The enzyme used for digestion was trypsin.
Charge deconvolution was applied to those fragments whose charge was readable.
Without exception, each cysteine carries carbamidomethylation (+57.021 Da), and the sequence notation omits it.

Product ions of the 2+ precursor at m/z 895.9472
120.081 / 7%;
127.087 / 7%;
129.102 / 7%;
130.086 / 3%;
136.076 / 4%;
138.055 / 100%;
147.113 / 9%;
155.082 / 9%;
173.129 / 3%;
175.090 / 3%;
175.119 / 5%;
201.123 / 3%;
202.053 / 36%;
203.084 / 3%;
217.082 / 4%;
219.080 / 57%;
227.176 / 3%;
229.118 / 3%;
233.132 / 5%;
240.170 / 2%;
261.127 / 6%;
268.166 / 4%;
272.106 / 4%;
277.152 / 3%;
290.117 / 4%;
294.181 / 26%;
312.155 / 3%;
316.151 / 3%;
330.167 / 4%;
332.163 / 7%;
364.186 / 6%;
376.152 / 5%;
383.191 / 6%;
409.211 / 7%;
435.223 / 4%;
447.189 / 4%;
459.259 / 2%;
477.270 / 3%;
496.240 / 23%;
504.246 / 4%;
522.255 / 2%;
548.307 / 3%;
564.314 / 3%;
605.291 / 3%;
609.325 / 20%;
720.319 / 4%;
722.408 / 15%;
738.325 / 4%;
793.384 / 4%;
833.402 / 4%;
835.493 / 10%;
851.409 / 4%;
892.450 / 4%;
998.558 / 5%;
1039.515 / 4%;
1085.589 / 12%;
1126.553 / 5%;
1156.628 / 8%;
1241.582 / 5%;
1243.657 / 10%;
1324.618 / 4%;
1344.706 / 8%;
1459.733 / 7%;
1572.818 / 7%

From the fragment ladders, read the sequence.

The 2+ precursor ion, m/z 895.9472, has neutral mass 1789.880 Da.

The y ions, taken from the C-terminus, build up from water plus a proton (19.018):
y1 147.113: +128.095 = K
y2 294.181: +147.068 = F
y3 409.211: +115.030 = D
y4 496.240: +87.029 = S
y5 609.325: +113.085 = L/I
y6 722.408: +113.083 = L/I
y7 835.493: +113.085 = L/I
y8 998.558: +163.065 = Y
y9 1085.589: +87.031 = S
y10 1156.628: +71.039 = A
y11 1243.657: +87.029 = S
y12 1344.706: +101.049 = T
y13 1459.733: +115.027 = D
y14 1572.818: +113.085 = L/I
Remaining mass between the last y ion and MH+: 218.07 = possibly A + M(+15.99), or M + S (order not shown)

b series, N-terminal residue first, counted from a proton (1.007):
b2 219.080: +218.073 = possibly A + M(+15.99), or M + S (order not shown)
b3 332.163: +113.083 = L/I
b4 447.189: +115.026 = D

Together the steps give <gap 218.073>LDTSASYLLLSDFK, with each open stretch written as its mass. Any L could be I.

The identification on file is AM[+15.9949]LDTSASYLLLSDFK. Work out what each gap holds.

AM[+15.9949] accounts for the 218.073 gap (calc. 218.073).
Its calculated mass is 1789.881 Da, and the precursor gives 1789.880.

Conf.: secure
Fragment annotation:
219.080	b2
294.181	y2
496.240	y4
609.325	y5
722.408	y6
1085.589	y9
1243.657	y11
835.493	y7
155.082	b2-CH4SO
147.113	y1
1156.628	y10
1344.706	y12
332.163	b3
129.102	y1-H2O
1572.818	y14
1459.733	y13
409.211	y3
120.081	imm. F
364.186	int. SYL
383.191	b4-CH4SO
261.127	int. M[+15.9949]L
376.152	int. M[+15.9949]LD
998.558	y8
233.132	int. M[+15.9949]L-CO
136.076	imm. Y
447.189	b4
435.223	int. ASYL
268.166	b3-CH4SO
330.167	int. LDT
217.082	int. DT
277.152	y2-NH3
227.176	int. LL
229.118	int. LD
130.086	y1-NH3
201.123	int. LS
173.129	int. LS-CO
477.270	int. SYLL
312.155	int. LDT-H2O
316.151	int. LSD